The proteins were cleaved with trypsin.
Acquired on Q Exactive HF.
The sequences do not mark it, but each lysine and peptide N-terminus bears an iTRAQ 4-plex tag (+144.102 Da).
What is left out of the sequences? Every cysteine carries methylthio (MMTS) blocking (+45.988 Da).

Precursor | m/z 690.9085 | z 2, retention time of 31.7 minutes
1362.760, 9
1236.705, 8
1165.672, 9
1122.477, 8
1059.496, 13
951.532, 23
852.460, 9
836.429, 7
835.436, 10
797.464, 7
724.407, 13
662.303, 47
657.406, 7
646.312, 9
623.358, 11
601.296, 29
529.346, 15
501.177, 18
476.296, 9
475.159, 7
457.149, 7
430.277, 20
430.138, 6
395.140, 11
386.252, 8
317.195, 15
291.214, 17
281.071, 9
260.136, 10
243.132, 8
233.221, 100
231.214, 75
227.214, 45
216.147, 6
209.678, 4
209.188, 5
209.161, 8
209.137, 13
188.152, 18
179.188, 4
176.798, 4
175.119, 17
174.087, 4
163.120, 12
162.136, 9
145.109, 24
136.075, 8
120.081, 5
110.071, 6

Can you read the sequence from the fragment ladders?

Since the precursor at m/z 690.9085 has charge 2+, its neutral mass is 1379.802 Da.

The y-ion series, read from the C-terminus, with a start of 19.018 (water plus a proton):
y1 291.214: +272.196 = K(+144.10)
y3 476.296: +185.082 = perhaps A + N, or G + Q (order unknown)
y4 623.358: +147.062 = F
y5 724.407: +101.049 = T
y6 852.460: +128.053 = Q
y7 951.532: +99.072 = V
y9 1165.672: +214.140 = perhaps L/I + T (order unknown)
From the last y ion up to MH+: 215.14 = A with the terminal +144.10

b series, reading in from the N-terminus, initial value a proton (1.007):
b1 216.147: +215.140 = A with the terminal +144.10
b2 317.195: +101.048 = T
b3 430.277: +113.082 = L/I
b4 529.346: +99.069 = V
b5 657.406: +128.060 = Q

Together the steps give ATLVQTF[185.082]K, with each open stretch written as its mass. Leu and Ile weigh the same, so both are written L.

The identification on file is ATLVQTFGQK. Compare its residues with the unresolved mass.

GQ weighs 185.080, for the gap of 185.082.
Whole peptide: calculated 1379.802 Da, measured 1379.802.

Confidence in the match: near certain
Fragment assignments: immonium F (120.081), whole tag (145.109), a1+ (188.152), b1+ (216.147), y1+ (291.214), b2+ (317.195), b3+ (430.277), y3+ (476.296), b4+ (529.346), y4+ (623.358), b5+ (657.406), y5+ (724.407), y6-NH3+ (835.436), y6+ (852.460), y7+ (951.532), y9+ (1165.672)